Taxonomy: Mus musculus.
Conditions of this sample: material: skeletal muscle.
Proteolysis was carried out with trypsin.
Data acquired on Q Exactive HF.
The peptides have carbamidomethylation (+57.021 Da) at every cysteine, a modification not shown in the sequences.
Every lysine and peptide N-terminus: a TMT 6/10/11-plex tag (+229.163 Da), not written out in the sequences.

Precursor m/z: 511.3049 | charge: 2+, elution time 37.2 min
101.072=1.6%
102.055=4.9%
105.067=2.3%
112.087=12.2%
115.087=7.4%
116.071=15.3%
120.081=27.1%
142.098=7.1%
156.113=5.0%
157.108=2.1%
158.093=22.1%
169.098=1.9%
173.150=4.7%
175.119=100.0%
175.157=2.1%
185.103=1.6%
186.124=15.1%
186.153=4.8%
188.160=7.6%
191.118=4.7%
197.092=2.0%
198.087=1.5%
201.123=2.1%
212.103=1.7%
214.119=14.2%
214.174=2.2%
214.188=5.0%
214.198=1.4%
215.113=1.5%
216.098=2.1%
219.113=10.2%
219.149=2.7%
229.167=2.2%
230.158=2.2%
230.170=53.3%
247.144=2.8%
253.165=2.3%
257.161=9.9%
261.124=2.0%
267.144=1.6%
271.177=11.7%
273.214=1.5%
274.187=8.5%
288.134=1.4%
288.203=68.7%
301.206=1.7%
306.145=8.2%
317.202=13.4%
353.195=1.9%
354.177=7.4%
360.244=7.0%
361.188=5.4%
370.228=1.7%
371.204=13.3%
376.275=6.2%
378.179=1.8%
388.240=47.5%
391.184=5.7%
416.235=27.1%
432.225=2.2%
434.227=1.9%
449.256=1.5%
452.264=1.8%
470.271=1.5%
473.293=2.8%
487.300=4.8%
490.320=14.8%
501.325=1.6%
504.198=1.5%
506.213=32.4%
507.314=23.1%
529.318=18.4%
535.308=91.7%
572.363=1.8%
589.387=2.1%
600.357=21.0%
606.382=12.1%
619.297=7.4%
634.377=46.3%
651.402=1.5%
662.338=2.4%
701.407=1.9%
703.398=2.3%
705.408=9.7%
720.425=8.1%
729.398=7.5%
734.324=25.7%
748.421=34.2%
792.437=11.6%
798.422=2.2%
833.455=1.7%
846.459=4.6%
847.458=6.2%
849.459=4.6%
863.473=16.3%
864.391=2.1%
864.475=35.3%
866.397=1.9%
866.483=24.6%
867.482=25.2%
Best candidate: SAFVNVR
How sure: very high, 99%
Chemical formula: C43[13C]4H77N12[15N]O12 | Calculated mass: 1020.5919 Da | Explained intensity: 54% | From protein: Titin (Ttn, A2ASS6) | Protein's organism: Mus musculus | Observed mass: 1020.595 Da
Explained peaks: 175.119 (y1), 274.187 (y2), 487.300 (y4), 705.408 (y6), 317.202 (b1), 388.240 (b2), 535.308 (b3), 634.377 (b4), 748.421 (b5), 157.108 (y1-18), 158.093 (y1-17), 257.161 (y2-17), 371.204 (y3-17), 470.271 (y4-17), 370.228 (b2-18), 360.244 (a2), 507.314 (a3), 606.382 (a4), 720.425 (a5), 186.124 (int VN-28), 191.118 (int AF-28), 214.119 (int VN), 219.113 (int AF), 219.149 (int FV-28), 247.144 (int FV), 361.188 (int FVN), 432.225 (int AFVN), 112.087 (imm(R-17)), 120.081 (imm(F)), 230.170 (cleaved tag)
Apparently also in the isolation window: ADIAESQVNK (3+, m/z 511.63): 376.275 (y1), 416.235 (b2), 490.320 (y2), 529.318 (b3), 589.387 (y3), 600.357 (b4), 729.398 (b5)